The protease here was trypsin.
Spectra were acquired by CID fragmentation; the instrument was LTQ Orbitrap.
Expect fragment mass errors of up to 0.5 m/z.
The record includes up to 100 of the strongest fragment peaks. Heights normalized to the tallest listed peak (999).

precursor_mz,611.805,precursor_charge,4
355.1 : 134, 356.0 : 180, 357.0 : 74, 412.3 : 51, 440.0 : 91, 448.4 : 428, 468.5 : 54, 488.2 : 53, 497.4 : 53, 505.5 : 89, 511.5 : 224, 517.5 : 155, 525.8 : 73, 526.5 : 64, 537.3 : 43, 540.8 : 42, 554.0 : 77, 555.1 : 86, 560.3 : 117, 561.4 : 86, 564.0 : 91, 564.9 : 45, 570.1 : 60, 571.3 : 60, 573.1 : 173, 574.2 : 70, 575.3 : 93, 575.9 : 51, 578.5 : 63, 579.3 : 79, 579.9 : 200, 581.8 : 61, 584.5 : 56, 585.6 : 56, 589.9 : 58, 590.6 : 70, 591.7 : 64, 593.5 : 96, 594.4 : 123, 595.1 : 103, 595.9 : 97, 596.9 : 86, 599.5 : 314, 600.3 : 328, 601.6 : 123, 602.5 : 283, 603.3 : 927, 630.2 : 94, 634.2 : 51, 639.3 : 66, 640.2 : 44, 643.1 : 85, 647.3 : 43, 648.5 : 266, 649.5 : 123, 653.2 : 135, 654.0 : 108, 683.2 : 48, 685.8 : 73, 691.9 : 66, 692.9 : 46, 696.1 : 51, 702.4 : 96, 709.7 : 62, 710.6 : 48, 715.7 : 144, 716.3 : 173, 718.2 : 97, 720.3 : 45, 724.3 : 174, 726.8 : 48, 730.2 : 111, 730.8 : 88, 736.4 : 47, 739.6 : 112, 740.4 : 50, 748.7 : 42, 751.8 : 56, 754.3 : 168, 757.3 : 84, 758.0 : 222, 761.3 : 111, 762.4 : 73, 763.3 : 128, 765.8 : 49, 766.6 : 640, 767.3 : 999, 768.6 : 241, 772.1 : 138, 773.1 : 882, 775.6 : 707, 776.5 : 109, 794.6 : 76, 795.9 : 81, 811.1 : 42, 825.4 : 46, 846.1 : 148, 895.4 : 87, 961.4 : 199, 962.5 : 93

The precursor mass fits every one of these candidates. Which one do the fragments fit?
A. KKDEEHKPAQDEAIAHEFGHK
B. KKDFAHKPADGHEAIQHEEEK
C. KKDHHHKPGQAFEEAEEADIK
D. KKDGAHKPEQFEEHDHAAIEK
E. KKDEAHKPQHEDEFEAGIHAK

KKDEEHKPAQDEAIAHEFGHK, candidate A. b and y ions matched to peaks: 27 for A, 11 for B, 12 for C, 12 for D and 14 for E.

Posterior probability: 0.99
Peak annotations: 488.2 (y4); 825.4 (y7); 775.6 (y14^2+); 773.1 (y20^3+); 630.2 (b5); 767.3 (b6); 895.4 (b7); 448.4 (b7^2+); 846.1 (b15^2+); 736.4 (y6-H2O); 754.3 (y6 or b13^2+)